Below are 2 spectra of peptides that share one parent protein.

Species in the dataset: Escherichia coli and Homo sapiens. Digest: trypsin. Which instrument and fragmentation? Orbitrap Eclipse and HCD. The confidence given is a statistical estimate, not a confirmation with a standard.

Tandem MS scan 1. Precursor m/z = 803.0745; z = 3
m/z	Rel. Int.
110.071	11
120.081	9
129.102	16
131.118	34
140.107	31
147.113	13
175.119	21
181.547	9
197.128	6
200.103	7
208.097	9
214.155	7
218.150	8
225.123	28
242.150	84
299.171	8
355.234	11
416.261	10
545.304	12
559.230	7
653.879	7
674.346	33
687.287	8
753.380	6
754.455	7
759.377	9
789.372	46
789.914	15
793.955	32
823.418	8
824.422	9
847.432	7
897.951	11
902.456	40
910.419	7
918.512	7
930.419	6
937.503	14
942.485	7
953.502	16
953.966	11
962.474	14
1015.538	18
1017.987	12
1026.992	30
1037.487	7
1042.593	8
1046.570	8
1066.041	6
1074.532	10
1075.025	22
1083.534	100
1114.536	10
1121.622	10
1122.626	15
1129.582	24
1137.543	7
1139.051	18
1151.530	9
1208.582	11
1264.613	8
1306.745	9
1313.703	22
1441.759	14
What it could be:
- LQLEETDHQK(prop)NLLDEELQR, probability 90%
Assignments: 175.119 = y1; 416.261 = y3; 545.304 = y4; 674.346 = y5; 789.372 = y6; 902.456 = y7; 1015.538 = y8; 1129.582 = y9; 1313.703 = y10; 1441.759 = y11; 789.914 = y12++; 847.432 = y13++; 897.951 = y14++; 962.474 = y15++; 1026.992 = y16++; 1083.534 = y17++; 242.150 = b2; 355.234 = b3; 753.380 = b12++; 953.966 = y15-NH3++; 1017.987 = y16-H2O++; 1074.532 = y17-H2O++; 1075.025 = y17-NH3++; 1139.051 = y18-NH3++; 225.123 = b2-NH3; 214.155 = a2; 299.171 = int K(prop)N; 110.071 = Imm-H

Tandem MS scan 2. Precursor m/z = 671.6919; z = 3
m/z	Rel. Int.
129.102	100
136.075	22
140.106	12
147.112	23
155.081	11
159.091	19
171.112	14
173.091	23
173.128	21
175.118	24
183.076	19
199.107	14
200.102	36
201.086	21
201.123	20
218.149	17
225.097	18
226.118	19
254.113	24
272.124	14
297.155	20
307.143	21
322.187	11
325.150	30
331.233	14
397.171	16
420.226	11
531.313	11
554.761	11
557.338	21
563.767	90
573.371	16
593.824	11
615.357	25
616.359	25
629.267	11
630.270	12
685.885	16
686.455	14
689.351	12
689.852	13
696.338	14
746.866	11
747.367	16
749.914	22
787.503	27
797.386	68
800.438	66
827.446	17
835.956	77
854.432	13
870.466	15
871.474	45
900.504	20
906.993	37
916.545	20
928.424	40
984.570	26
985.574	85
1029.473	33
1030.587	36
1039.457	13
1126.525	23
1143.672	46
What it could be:
- EAAAATQK(prop)RQELEAELAK, probability 90%
Assignments: 147.112 = y1; 218.149 = y2; 331.233 = y3; 531.313 = y5; 593.824 = y10++; 685.885 = y11++; 749.914 = y12++; 800.438 = y13++; 835.956 = y14++; 871.474 = y15++; 906.993 = y16++; 201.086 = b2; 272.124 = b3; 129.102 = y1-H2O; 201.123 = y2-NH3; 827.446 = y14-NH3++; 183.076 = b2-H2O; 254.113 = b3-H2O; 325.150 = b4-H2O; 173.091 = a2

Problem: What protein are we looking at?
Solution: Plectin (PLEC, Q15149, Homo sapiens).